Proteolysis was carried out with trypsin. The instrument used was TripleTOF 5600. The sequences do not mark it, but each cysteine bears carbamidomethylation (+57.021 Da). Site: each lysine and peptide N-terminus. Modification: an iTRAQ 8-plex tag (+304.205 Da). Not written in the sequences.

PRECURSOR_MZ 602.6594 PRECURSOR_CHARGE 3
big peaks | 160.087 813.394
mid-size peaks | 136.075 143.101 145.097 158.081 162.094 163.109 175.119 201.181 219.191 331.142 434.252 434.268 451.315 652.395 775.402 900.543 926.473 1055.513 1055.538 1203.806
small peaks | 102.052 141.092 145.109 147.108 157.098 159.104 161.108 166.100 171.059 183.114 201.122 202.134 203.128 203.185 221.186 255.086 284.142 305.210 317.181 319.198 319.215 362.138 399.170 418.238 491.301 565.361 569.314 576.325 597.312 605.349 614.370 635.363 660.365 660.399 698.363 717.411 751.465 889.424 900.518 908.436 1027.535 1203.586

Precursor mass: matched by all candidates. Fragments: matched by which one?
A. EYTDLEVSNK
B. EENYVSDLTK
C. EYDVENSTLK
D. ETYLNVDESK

Candidate A.

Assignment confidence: secure, 99%
Peak annotations: 136.075 [imm Y], 305.210 [tag ion], 434.252 [b1], 451.315 [y1], 565.361 [y2], 569.314 [a2], 597.312 [b2], 635.363 [y3-NH3], 652.395 [y3], 698.363 [b3], 751.465 [y4], 813.394 [b4], 926.473 [b5], 1055.513 [b6]